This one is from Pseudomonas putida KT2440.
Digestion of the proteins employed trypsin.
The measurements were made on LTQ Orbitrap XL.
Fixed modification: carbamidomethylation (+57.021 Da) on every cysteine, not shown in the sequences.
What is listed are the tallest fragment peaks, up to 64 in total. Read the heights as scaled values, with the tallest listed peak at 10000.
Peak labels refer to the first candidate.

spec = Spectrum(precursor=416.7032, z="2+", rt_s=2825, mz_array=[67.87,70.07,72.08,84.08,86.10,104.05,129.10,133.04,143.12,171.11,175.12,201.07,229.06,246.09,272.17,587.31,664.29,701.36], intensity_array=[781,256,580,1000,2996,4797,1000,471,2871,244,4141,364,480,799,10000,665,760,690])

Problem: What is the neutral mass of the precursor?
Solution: From (m/z − 1.00728) × 2 we get 831.392 Da.

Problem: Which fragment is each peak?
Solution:
175.12 y1
272.17 y2
587.31 y5
701.36 y6
246.09 b2
229.06 b2-NH3
70.07 imm P
86.10 imm L/I
104.05 imm M

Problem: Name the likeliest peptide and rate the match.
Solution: {"MNSIDPR": "98%"}

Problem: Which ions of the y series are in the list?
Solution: y1, y2, y5 and y6.

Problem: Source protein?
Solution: Acyl-[acyl-carrier-protein]--UDP-N-acetylglucosamine O-acyltransferase (lpxA, Q88MG8), residues 1 to 7.

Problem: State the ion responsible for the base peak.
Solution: You are looking at y2 at m/z 272.17, which corresponds to the last 2 residues (PR), charge 1+.

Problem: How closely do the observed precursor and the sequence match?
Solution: Error +1.2 ppm vs. calculated m/z 416.7027.